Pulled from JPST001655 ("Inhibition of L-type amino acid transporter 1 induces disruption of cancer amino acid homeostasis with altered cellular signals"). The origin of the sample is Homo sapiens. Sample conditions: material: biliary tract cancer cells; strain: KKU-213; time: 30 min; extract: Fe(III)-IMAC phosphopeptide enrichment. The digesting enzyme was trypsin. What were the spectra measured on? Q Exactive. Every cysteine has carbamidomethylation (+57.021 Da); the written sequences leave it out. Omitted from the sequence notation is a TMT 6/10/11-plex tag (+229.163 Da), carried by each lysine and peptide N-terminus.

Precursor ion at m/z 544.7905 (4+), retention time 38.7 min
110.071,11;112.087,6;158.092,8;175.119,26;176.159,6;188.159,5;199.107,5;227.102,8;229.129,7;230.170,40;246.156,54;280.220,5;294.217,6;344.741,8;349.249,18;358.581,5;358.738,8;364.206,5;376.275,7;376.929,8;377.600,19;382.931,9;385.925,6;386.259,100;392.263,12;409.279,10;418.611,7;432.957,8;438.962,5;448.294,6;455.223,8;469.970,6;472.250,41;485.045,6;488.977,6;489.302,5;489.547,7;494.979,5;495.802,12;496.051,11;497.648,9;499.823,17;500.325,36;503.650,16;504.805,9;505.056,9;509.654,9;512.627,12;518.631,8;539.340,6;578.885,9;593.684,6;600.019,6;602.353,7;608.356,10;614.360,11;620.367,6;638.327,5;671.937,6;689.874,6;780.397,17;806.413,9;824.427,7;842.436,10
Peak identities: immonium R-NH3 (112.087), y1-NH3 (158.092), y1 (175.119), y2-NH3 (229.129), whole tag (230.170), y2 (246.156), b1++ (294.217), b3+++ (358.581), b2++ (358.738), y4-NH3 (455.223), y4 (472.250), b4-H3PO4++ (578.885), y8-H3PO4 (824.427)
Suggested sequence: KEKT[Phospho]PATT[Phospho]PEAR
Certainty: 0.70
Not ruled out: KEKT[Phospho]PAT[Phospho]TPEAR (prob. 0.25)
Protein: THO complex subunit 2 (THOC2, Q8NI27)
Location: 1282-1293